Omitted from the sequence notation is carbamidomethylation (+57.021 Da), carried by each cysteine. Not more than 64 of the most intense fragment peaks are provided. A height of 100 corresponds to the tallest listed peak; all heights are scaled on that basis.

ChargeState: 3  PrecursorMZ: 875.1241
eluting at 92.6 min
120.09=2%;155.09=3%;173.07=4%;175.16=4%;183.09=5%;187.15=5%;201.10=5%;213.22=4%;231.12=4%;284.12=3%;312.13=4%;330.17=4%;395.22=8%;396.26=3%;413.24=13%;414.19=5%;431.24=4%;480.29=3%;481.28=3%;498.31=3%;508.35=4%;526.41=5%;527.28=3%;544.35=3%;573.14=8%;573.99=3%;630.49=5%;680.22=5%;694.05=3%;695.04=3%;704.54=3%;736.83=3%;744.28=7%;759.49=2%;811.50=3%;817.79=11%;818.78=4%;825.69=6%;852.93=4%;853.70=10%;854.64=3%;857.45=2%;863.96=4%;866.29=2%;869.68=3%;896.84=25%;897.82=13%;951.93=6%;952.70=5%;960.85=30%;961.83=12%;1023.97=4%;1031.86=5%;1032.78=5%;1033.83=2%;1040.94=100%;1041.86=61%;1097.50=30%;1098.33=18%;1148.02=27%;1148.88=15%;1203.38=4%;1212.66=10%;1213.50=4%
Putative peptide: EAETICQSAFQVDRYPTLLLLR
Assignment confidence: confident, 99%
Competing matches: nothing close
Mods: only the fixed ones | Intensity explained: 49% | Bonds covered: 10 of 21 | From protein: Thioredoxin domain-containing protein (TGME49_258826, S8F409) | Position in protein: 224-245 | Taxon: Toxoplasma gondii | Observed mass: 2622.350 Da
Fragment ions:
120.09=2% = imm. F;155.09=3% = n/a;173.07=4% = a2+;175.16=4% = y1+;183.09=5% = b2-H2O+;187.15=5% = n/a;201.10=5% = b2+;213.22=4% = n/a;231.12=4% = n/a;284.12=3% = n/a;312.13=4% = b3-H2O+;330.17=4% = b3+;395.22=8% = n/a;396.26=3% = n/a;413.24=13% = b4-H2O+ or y7++;414.19=5% = n/a;431.24=4% = b4+;480.29=3% = n/a;481.28=3% = n/a;498.31=3% = n/a;508.35=4% = n/a;526.41=5% = n/a;527.28=3% = n/a;544.35=3% = b5+;573.14=8% = n/a;573.99=3% = n/a;630.49=5% = n/a;680.22=5% = n/a;694.05=3% = n/a;695.04=3% = n/a;704.54=3% = n/a;736.83=3% = n/a;744.28=7% = n/a;759.49=2% = n/a;811.50=3% = n/a;817.79=11% = y13++;818.78=4% = n/a;825.69=6% = y7+;852.93=4% = y14++;853.70=10% = n/a;854.64=3% = n/a;857.45=2% = n/a;863.96=4% = n/a;866.29=2% = n/a;869.68=3% = n/a;896.84=25% = y15++;897.82=13% = n/a;951.93=6% = n/a;952.70=5% = n/a;960.85=30% = y16++;961.83=12% = n/a;1023.97=4% = n/a;1031.86=5% = n/a;1032.78=5% = n/a;1033.83=2% = n/a;1040.94=100% = y17++;1041.86=61% = n/a;1097.50=30% = y18++;1098.33=18% = n/a;1148.02=27% = y19++;1148.88=15% = n/a;1203.38=4% = n/a;1212.66=10% = n/a;1213.50=4% = n/a

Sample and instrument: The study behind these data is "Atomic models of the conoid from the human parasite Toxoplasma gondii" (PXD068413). This sample is of Toxoplasma gondii origin. Protease for the digest: trypsin. Mass spectrometer used: Orbitrap Eclipse. Fragment m/z values are accurate only to about 0.5.